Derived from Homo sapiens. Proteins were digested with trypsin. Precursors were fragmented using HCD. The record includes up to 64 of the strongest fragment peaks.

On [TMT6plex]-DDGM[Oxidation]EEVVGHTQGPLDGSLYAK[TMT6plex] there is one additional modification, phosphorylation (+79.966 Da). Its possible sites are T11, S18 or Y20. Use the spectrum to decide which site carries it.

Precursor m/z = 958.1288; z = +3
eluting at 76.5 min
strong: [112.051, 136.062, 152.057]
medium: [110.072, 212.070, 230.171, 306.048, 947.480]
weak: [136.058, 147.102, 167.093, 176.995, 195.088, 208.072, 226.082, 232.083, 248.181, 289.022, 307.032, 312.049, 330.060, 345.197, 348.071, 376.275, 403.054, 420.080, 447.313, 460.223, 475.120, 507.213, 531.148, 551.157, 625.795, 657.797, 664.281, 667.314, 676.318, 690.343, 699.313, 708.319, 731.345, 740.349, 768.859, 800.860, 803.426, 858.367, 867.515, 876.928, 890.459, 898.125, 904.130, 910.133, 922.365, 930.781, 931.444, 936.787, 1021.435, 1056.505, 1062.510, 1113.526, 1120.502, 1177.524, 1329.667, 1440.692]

Take y3 at 690.343 and y4 at 803.426: this evidence fits Y20 and not S18. The assignment to Y20 agrees with y6 at 947.480, y7 at 1062.510 and y10 at 1329.667, while the assignment to T11 does not. The modification is assigned to Y20: [TMT6plex]-DDGM[Oxidation]EEVVGHTQGPLDGSLY[Phospho]AK[TMT6plex].

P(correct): 90%
Fragment annotation:
376.275	y1
447.313	y2
690.343	y3
803.426	y4
890.459	y5
947.480	y6
1062.510	y7
1329.667	y10
876.928	y14++
345.197	b1
460.223	b2
664.281	b4
922.365	b6
1021.435	b7
1120.502	b8
1177.524	b9
657.797	b10++
708.319	b11++
800.860	b13++
1440.692	y11-NH3
858.367	b6-CH4SO
1056.505	b8-CH4SO
1113.526	b9-CH4SO
699.313	b11-H2O++
936.787	parent-CH4SO+++
110.072	Imm-H
230.171	intact tag